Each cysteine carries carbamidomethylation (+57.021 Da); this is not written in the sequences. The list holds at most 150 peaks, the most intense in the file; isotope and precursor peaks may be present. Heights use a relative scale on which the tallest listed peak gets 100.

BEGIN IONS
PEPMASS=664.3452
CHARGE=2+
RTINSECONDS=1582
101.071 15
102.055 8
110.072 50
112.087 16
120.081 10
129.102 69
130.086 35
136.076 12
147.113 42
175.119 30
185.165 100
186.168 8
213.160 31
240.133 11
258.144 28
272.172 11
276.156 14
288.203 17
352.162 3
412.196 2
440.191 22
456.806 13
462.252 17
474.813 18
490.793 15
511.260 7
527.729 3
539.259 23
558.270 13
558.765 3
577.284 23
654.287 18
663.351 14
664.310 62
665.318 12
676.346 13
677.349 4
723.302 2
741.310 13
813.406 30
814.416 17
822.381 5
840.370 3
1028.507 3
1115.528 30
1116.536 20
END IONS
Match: LVSSQHVDSVEK [99%]
Mods: none
Molecular formula: C56H94N16O21
Monoisotopic mass: 1326.6779 Da
Mass error: -1.6 ppm
Explained intensity: 65%
Precursor neutral mass: 1326.676 Da
Assignments:
| m/z | ion |
|---|---|
| 101.071 | immonium Q |
| 102.055 | immonium E |
| 110.072 | immonium H |
| 129.102 | y1-H2O |
| 130.086 | y1-NH3 |
| 147.113 | y1 |
| 185.165 | a2 |
| 186.168 | a2 iso1 |
| 213.160 | b2 |
| 258.144 | y2-H2O |
| 276.156 | y2 |
| 352.162 | int(HVD) |
| 440.191 | int(SSQH) |
| 462.252 | y4 |
| 558.270 | y10++ |
| 577.284 | y5 |
| 676.346 | y6 |
| 677.349 | y6 iso1 |
| 813.406 | y7 |
| 814.416 | y7 iso1 |
| 1028.507 | y9 |
| 1115.528 | y10 |
| 1116.536 | y10 iso1 |

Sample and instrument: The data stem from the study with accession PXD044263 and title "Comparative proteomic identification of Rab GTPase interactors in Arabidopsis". The origin of the sample is Arabidopsis thaliana. Conditions of this sample: strain: Col-0; material: roots; treatment: naphthyl acetic acid; dose: 5 µM; time: 3 days after treatment (17 days growth); medium: 0.3x Murashige and Skoog, 1% sucrose, liquid; extract: anti-GFP co-immunoprecipitation of crosslinked microsomes. Proteolytic enzyme: trypsin. The mass spectrometer used for acquisition was Q Exactive.